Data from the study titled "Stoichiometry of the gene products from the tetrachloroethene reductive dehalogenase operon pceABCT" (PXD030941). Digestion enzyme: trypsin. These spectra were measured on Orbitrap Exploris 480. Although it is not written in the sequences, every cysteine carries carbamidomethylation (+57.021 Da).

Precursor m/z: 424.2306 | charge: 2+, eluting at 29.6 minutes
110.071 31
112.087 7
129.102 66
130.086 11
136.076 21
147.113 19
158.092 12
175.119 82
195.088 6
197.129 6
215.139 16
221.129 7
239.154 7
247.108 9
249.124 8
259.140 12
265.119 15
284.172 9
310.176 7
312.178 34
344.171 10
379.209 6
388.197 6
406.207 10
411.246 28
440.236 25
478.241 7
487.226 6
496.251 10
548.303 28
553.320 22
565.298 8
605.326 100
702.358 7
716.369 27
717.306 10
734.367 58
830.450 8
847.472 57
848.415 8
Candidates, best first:
  LEGHVHR, firm
PTMs: none | Calculated monoisotopic mass: 846.4460 Da | Precursor error: +0.7 ppm | Intensity explained: 49% | Precursor neutral mass: 846.447 Da
Peak identities: 110.07 -> imm H, 112.09 -> imm R-NH3, 158.09 -> y1-NH3, 175.12 -> y1, 195.09 -> internal GH, 215.14 -> a2, 312.18 -> y2, 411.25 -> y3, 548.30 -> y4, 605.33 -> y5, 734.37 -> y6